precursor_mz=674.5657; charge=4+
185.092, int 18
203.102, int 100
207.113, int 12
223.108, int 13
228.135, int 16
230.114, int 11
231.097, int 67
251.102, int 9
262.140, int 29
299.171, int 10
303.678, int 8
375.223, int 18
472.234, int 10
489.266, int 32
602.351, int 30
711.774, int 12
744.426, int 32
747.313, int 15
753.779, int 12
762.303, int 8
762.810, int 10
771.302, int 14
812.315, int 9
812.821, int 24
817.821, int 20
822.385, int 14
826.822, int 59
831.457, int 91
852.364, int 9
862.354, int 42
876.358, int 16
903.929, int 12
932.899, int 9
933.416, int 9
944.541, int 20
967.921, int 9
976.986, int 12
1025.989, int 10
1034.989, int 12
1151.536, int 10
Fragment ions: 185.092 int PS; 203.102 a2; 223.108 int YS-CO; 228.135 int NL; 230.114 int SAA; 231.097 b2; 251.102 int YS; 262.140 y2; 299.171 int ALN; 375.223 y3; 489.266 y4; 602.351 y5; 744.426 y7; 831.457 y8; 944.541 y9; 1025.989 y20-NH3 2+
Rank 1: TEYSFDSGSTNLPSQVLSAALNLDK with a calcium ion in place of two protons (+37.947 Da) (unlocalised)
Confidence: uncertain
Neutral mass: 2694.234 Da

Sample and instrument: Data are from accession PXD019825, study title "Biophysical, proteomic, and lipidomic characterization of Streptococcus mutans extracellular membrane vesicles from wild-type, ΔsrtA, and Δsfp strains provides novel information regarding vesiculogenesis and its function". Taxonomy: Streptococcus mutans serotype C. Experimental condition: material: cytoplasmic membrane; medium: Terleckyj defined medium; genotype: wild type. Protein digestion was performed with trypsin. Instrument for these spectra: Q Exactive HF.